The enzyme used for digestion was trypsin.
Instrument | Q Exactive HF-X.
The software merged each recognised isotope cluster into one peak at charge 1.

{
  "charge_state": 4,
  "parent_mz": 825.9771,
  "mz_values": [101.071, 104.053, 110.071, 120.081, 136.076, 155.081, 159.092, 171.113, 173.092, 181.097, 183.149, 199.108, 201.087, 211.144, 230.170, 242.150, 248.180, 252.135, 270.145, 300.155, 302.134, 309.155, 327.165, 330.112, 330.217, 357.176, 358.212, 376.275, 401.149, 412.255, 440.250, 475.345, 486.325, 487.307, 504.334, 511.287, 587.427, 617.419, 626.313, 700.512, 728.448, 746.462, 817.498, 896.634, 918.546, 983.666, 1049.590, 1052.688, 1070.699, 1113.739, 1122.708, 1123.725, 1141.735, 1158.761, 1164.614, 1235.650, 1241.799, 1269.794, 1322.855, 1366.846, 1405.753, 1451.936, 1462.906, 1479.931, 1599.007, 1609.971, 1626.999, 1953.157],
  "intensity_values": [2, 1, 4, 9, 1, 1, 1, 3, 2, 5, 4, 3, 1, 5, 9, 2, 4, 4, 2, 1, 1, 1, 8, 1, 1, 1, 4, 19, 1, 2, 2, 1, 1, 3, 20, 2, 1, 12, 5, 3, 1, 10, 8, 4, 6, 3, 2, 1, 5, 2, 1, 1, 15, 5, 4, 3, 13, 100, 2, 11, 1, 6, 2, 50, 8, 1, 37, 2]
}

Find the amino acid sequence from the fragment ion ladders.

The 4+ precursor ion, m/z 825.9771, has neutral mass 3299.879 Da.

The y series goes from the C-terminus, and its starting value is water plus a proton (19.018):
y1 376.275: +357.257 = K(+229.16)
y2 504.334: +128.059 = Q
y3 617.419: +113.085 = L/I
y4 746.462: +129.043 = E
y5 817.498: +71.036 = A
y6 918.546: +101.048 = T
y7 1049.590: +131.044 = M
y8 1164.614: +115.024 = D
y9 1235.650: +71.036 = A
y11 1405.753: +170.103 = a gap consistent with A + V, or G + L/I
Last y ion to MH+: 1895.13 = an open gap

b ions: N-terminus first, starting mass one proton (1.007):
b1 587.427: +586.420 = K(+229.16) with the terminal +229.16
b2 700.512: +113.085 = L/I
b4 896.634: +196.122 = a gap consistent with P + V
b5 983.666: +87.032 = S
b6 1070.699: +87.033 = S
b7 1141.735: +71.036 = A
b8 1269.794: +128.059 = Q
b9 1366.846: +97.052 = P
b10 1479.931: +113.085 = L/I
b11 1626.999: +147.068 = F
b? 1953.157: +326.158 = an open gap

b 1626.999 plus y 1405.753 differs from the neutral mass plus two protons by 269.14 = an open gap
b 1953.157 plus y 1405.753 differs from the neutral mass plus two protons by 57.02 = G
b 1953.157 plus y 1235.650 differs from the neutral mass plus two protons by 113.09 = L/I

From these steps alone: [TMT6plex]-K[TMT6plex]L{196.122}SSAQPLF{269.14}GLADMTAELQK[TMT6plex]. L = Leu or Ile.

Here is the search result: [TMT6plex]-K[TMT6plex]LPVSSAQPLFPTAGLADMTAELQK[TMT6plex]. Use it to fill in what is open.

- PV: calculated 196.121, observed 196.122
- PTA: calculated 269.138, observed 269.14
Peptide mass: 3299.877 Da (calculated).

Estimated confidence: 99%
Fragment matches: 376.275 y1 | 504.334 y2 | 617.419 y3 | 746.462 y4 | 817.498 y5 | 918.546 y6 | 1049.590 y7 | 1164.614 y8 | 1235.650 y9 | 1405.753 y11 | 587.427 b1 | 700.512 b2 | 896.634 b4 | 983.666 b5 | 1070.699 b6 | 1141.735 b7 | 1269.794 b8 | 1366.846 b9 | 1479.931 b10 | 1626.999 b11 | 1953.157 b15 | 486.325 y2-18 | 487.307 y2-17 | 728.448 y4-18 | 1052.688 b6-18 | 1123.725 b7-18 | 1462.906 b10-17 | 1609.971 b11-17 | 1113.739 a7 | 1241.799 a8 | 1451.936 a10 | 1599.007 a11 | 155.081 int(TA-18) | 171.113 int(GL) | 173.092 int(TA) | 181.097 int(PT-18) | 183.149 int(LP-28) | 199.108 int(PT) | 201.087 int(AE) | 211.144 int(LP) | 242.150 int(LQ) | 252.135 int(PTA-18) | 270.145 int(PTA) | 300.155 int(LAD) | 302.134 int(TAE) | 327.165 int(PTAG) | 357.176 int(GLAD) | 358.212 int(PLF) | 440.250 int(PTAGL) | 511.287 int(PTAGLA) | 101.071 imm Q | 104.053 imm M | 120.081 imm F | 230.170 tag ion